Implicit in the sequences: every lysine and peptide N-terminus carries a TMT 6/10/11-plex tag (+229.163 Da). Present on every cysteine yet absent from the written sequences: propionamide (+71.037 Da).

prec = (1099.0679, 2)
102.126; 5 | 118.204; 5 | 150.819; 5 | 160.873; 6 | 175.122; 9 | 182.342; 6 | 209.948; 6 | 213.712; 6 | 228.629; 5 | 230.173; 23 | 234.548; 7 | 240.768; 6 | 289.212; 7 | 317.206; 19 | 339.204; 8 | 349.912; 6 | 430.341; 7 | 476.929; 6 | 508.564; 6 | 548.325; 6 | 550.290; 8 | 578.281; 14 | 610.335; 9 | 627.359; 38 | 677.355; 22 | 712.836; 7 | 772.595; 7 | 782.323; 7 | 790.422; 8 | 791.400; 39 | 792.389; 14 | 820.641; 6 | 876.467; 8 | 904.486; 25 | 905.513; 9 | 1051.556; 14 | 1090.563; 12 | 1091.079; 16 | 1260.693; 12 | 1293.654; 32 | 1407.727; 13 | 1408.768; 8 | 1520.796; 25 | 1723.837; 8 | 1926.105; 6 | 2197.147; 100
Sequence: SSCVNILENFYPLQGGR (0.99)
Mods: only the fixed ones
Chemical formula: C94[13C]4H154N25[15N]O29S
Calculated monoisotopic mass: 2196.1200 Da
Error: +0.6 ppm
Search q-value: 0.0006
Protein: ABC-type oligopeptide transporter ABCB9 (Abcb9, Q9JJ59)
Protein positions: 542-558
Taxon: Mus musculus
Order not fixed by the main ion series: S2-C3, L7-E8, N9-F10, P12-G16
Peak labels: 175.122 y1, 627.359 y6, 790.422 y7, 1051.556 y9, 1293.654 y11, 1520.796 y13, 317.206 b1, 578.281 b3, 677.355 b4, 791.400 b5, 904.486 b6, 1407.727 b10, 610.335 y6-NH3, 289.212 a1, 550.290 a3, 1090.563 prec-NH3^2, 2197.147 prec, 339.204 int(PLQ), 230.173 whole tag

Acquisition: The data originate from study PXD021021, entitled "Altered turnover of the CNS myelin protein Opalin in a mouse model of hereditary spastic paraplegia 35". Taxon: Mus musculus. Experimental condition: material: brain myelin; mixed conditions: wild type and FA2H knockout at 6, 13 and 17 months. Protease: trypsin. MS used: LTQ Orbitrap Velos. Multiply charged fragments may be listed at their singly charged m/z, since the data were charge-deconvoluted.